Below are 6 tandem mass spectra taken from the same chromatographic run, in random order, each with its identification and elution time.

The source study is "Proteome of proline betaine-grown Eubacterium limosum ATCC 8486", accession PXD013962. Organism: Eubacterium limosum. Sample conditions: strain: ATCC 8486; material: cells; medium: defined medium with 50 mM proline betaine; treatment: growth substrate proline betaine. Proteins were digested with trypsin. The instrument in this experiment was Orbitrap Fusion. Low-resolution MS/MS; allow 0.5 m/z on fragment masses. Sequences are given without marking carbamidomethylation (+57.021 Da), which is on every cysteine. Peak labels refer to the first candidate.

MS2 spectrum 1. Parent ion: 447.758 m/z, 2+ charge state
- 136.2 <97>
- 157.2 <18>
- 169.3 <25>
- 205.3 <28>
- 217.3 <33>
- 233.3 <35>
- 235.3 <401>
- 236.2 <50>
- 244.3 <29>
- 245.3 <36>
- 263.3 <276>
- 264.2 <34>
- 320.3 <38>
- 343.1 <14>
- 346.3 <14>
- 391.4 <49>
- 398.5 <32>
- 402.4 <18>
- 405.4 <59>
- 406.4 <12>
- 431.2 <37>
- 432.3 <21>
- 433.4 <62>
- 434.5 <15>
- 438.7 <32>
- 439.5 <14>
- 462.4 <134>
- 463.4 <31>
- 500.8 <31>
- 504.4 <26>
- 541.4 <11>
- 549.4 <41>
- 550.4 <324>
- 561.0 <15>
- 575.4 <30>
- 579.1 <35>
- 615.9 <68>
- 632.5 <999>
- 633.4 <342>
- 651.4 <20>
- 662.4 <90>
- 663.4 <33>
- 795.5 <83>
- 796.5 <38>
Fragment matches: 632.5 is y(6), 235.3 is a(2), 633.4 is y(6) isotope, 263.3 is b(2), 462.4 is y(4), 136.2 is immonium Y, 795.5 is y(7), 433.4 is b(4), 405.4 is a(4), 391.4 is y(3), 320.3 is b(3), 796.5 is y(7) isotope, 245.3 is b(2)-H2O, 398.5 is y(7)++, 463.4 is y(4) isotope, 575.4 is y(5), 244.3 is y(2), 504.4 is b(5), 651.4 is b(6), 434.5 is b(4) isotope
Candidate: VYGIAFPK (confidence 0.99)
tR = 27.9 min

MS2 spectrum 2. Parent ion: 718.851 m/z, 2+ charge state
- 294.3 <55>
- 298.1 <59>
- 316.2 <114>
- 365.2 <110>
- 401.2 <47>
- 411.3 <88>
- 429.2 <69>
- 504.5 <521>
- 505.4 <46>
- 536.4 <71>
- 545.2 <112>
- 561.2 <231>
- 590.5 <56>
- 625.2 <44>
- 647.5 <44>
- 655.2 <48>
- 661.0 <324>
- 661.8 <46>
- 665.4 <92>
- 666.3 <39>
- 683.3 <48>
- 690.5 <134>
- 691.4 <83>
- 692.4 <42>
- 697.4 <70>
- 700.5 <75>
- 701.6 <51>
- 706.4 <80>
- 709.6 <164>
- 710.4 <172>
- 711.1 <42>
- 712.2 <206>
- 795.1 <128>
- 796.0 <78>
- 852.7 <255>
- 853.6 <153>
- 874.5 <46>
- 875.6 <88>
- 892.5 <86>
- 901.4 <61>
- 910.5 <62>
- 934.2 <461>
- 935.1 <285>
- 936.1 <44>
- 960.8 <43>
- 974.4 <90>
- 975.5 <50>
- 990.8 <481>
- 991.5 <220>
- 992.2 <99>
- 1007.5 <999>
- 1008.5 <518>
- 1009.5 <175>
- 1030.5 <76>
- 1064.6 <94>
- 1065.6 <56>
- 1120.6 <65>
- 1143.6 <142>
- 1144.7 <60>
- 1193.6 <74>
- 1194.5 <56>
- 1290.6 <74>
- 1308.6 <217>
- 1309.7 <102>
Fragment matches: 1007.5 is y(8), 504.5 is y(8)++, 1008.5 is y(8) isotope, 1308.6 is y(11), 1143.6 is b(10), 545.2 is b(5), 1309.7 is y(11) isotope, 1064.6 is y(9), 665.4 is y(5), 892.5 is y(7), 1030.5 is b(9), 1193.6 is y(10), 536.4 is y(4), 901.4 is b(8), 1144.7 is b(10) isotope, 1194.5 is y(10) isotope, 1065.6 is y(9) isotope, 294.3 is y(2), 874.5 is y(7)-H2O, 647.5 is y(5)-H2O, 666.3 is y(5) isotope
Candidate: KDEGDQVEEIFK (confidence 0.99)
tR = 25.7 min

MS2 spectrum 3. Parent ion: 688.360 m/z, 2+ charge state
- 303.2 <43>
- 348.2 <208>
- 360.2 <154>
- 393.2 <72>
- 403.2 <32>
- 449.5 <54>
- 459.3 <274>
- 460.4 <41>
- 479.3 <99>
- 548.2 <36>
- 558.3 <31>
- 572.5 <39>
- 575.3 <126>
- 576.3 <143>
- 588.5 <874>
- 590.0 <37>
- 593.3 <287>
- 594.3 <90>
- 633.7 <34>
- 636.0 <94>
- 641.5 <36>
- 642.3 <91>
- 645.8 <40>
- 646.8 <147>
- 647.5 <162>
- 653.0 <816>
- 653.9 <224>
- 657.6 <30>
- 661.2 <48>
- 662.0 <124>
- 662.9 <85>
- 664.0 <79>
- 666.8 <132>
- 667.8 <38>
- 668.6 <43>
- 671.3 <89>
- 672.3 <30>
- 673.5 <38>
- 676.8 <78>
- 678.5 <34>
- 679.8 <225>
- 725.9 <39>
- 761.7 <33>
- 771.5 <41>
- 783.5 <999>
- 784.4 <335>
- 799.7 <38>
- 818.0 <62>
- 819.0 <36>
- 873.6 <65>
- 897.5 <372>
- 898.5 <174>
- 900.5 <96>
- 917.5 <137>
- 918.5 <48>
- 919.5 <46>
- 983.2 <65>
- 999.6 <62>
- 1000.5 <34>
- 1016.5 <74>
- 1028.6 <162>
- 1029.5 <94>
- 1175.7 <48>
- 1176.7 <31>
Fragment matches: 783.5 is y(7), 588.5 is y(10)++, 897.5 is y(8), 784.4 is y(7) isotope, 593.3 is b(5), 459.3 is y(4), 348.2 is b(3), 898.5 is y(8) isotope, 1028.6 is y(9), 360.2 is y(3), 576.3 is b(5)-NH3, 917.5 is b(8), 575.3 is b(5)-H2O, 479.3 is b(4), 900.5 is b(8)-NH3, 1029.5 is y(9) isotope, 594.3 is b(5) isotope, 1016.5 is b(9), 999.6 is b(9)-NH3, 918.5 is b(8) isotope, 1175.7 is y(10), 460.4 is y(4) isotope, 572.5 is y(5), 1000.5 is b(9)-NH3 isotope, 1176.7 is y(10) isotope
Candidate: SIFMNPNIVNAR (confidence 0.99)
tR = 29.1 min

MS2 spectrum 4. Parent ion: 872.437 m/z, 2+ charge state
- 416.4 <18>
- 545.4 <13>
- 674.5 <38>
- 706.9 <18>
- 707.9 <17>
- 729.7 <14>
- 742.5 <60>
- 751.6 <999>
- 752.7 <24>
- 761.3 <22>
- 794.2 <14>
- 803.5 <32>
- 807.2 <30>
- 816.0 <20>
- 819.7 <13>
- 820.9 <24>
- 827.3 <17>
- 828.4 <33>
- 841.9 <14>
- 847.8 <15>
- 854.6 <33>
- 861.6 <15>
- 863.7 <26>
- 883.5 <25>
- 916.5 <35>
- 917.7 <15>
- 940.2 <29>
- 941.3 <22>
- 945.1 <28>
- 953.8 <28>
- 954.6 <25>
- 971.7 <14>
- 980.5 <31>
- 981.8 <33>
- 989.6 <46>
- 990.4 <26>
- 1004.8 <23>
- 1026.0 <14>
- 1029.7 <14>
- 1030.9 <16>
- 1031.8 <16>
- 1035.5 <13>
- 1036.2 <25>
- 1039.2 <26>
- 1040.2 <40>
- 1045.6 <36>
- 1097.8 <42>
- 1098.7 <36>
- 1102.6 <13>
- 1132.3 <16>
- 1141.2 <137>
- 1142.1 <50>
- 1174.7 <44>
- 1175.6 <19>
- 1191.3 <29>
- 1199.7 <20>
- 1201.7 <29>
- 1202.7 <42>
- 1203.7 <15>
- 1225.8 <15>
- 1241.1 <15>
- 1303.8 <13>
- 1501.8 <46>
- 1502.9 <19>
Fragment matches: 751.6 is y(12)++, 1501.8 is y(12), 1174.7 is y(9), 674.5 is y(5), 1045.6 is y(8), 916.5 is y(7), 828.4 is b(7), 803.5 is y(6), 863.7 is precursor-H2O++, 1175.6 is y(9) isotope, 1502.9 is y(12) isotope, 416.4 is y(3), 917.7 is y(7) isotope, 545.4 is y(4)
Candidate: LEPTEEELEEEIKR (confidence 0.99)
tR = 27.0 min

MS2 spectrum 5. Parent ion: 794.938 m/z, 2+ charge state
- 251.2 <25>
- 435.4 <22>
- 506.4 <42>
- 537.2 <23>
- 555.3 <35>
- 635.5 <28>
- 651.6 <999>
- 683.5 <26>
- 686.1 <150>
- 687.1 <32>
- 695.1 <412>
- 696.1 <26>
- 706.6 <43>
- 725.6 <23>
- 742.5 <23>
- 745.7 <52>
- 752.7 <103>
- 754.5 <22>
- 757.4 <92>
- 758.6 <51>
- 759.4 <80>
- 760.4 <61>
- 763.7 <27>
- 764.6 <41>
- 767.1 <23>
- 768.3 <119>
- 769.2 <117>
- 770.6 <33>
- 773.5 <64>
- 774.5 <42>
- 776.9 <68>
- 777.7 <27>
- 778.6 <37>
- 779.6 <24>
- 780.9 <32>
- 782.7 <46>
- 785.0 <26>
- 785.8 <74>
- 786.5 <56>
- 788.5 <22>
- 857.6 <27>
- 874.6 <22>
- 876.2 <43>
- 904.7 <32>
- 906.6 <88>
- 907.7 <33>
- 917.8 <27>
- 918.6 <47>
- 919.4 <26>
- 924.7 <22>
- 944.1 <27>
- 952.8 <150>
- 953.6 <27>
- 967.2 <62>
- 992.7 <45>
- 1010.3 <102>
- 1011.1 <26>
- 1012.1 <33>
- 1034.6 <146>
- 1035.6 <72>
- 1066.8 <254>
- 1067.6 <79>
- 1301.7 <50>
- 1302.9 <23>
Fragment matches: 651.6 is y(12)++, 695.1 is y(13)++, 686.1 is y(13)-H2O++, 1034.6 is y(9), 906.6 is y(8), 1035.6 is y(9) isotope, 1301.7 is y(12), 706.6 is y(6), 506.4 is y(4), 778.6 is b(8)-H2O, 555.3 is b(6), 907.7 is y(8) isotope, 635.5 is y(5), 683.5 is b(7), 779.6 is b(8)-H2O isotope, 1302.9 is y(12) isotope, 537.2 is b(6)-H2O, 435.4 is y(3)
Candidate: VTSPGIQISAEALFR (confidence 0.99)
tR = 33.2 min

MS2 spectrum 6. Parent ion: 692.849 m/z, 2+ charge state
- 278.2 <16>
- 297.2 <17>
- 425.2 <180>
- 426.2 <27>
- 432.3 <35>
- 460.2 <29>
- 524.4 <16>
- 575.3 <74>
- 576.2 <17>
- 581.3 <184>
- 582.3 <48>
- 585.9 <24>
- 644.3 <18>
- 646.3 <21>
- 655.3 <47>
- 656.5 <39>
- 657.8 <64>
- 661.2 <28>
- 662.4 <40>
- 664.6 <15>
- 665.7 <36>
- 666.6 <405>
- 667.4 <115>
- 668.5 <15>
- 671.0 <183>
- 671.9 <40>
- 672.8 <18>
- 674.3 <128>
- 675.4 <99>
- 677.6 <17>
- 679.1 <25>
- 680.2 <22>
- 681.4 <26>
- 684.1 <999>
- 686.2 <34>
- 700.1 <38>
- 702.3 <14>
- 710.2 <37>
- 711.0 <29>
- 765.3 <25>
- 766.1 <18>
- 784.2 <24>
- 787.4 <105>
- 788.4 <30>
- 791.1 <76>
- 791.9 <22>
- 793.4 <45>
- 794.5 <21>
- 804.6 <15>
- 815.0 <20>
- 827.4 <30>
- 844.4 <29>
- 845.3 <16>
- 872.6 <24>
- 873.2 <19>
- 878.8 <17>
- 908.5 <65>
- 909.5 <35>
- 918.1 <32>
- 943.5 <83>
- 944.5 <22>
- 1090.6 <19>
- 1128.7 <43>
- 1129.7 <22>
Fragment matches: 684.1 is precursor-H2O++, 581.3 is y(5), 425.2 is y(3), 674.3 is b(6)-NH3, 787.4 is b(7)-NH3, 943.5 is b(9)-NH3, 575.3 is b(5)-NH3, 908.5 is y(8), 582.3 is y(5) isotope, 793.4 is y(7), 1128.7 is y(10), 909.5 is y(8) isotope, 788.4 is b(7)-NH3 isotope, 460.2 is b(4)-NH3, 844.4 is b(8)-NH3, 426.2 is y(3) isotope, 1129.7 is y(10) isotope, 944.5 is b(9)-NH3 isotope, 794.5 is y(7) isotope, 297.2 is b(3)-NH3, 576.2 is b(5)-NH3 isotope, 845.3 is b(8)-NH3 isotope
Candidate: QQGYDVIGVFMK (confidence 0.99)
tR = 33.2 min